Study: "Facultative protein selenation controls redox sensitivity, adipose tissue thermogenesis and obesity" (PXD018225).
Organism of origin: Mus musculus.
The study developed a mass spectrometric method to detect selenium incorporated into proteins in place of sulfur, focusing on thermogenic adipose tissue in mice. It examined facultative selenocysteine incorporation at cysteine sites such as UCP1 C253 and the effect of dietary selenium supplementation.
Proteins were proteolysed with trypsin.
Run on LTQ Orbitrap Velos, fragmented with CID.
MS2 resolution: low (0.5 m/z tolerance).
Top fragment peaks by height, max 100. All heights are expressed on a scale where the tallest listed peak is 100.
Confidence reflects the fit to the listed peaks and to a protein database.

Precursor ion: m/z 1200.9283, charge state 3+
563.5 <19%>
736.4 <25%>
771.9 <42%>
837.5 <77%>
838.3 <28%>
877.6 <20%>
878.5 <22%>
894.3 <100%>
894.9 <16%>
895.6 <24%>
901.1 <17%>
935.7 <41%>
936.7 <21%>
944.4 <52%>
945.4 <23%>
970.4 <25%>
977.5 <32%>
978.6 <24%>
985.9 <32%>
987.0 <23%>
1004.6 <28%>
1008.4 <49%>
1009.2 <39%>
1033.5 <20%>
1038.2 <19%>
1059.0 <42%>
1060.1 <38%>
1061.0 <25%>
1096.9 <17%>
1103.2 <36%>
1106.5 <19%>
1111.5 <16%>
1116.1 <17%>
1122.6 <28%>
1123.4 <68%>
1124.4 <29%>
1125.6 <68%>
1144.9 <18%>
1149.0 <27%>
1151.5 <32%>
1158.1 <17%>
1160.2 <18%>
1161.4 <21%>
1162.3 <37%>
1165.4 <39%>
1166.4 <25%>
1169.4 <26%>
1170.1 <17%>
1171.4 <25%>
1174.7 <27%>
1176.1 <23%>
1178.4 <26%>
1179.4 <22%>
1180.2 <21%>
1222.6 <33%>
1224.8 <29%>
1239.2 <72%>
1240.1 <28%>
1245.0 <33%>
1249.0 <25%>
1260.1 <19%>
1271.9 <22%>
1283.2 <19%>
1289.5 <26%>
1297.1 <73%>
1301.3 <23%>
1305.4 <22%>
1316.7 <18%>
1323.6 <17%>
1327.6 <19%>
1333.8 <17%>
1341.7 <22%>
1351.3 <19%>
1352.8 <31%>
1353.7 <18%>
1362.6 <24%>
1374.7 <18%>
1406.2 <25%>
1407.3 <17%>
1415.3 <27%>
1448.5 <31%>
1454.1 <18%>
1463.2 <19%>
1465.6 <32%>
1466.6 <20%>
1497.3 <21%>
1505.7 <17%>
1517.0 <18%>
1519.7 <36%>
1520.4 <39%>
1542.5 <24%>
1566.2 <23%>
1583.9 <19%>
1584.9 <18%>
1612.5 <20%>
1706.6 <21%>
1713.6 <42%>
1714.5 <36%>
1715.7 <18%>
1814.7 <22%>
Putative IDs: {"[+229.1629]-LK[+229.1629]EAQNTC[+125.0477]AMLTTFNEVDMSNIQEMR": "near certain"}
Modified residues: a TMT 6/10/11-plex tag on the N-terminus, a TMT 6/10/11-plex tag on K2 and N-ethylmaleimide on C8 | Elemental formula: C146[13C]8H252N38[15N]2O50S4 | Calculated mass: 3599.7498 Da | Matched intensity: 31% | Bond coverage: 15 of 25 | Species: Mus musculus | Precursor neutral mass: 3599.763 Da | Residues whose order the peaks leave open: L1-C8, T13-F14, E24-R26
Fragment ions: y8 (1008.4); y9 (1123.4); y10 (1222.6); y12 (1465.6); y15 (1814.7); b8^2 (736.4); b9^2 (771.9); b10^2 (837.5); b11^2 (894.3); b12^2 (944.4); b15^2 (1125.6); b18^2 (1297.1); b19^2 (1362.6); b20^2 (1406.2); b21^2 (1463.2); b22^2 (1519.7); b23^2 (1583.9); y22^2 or y11 (1351.3); y14 or b25^2 (1713.6); y9 M+1 (1124.4); y12 M+1 (1466.6)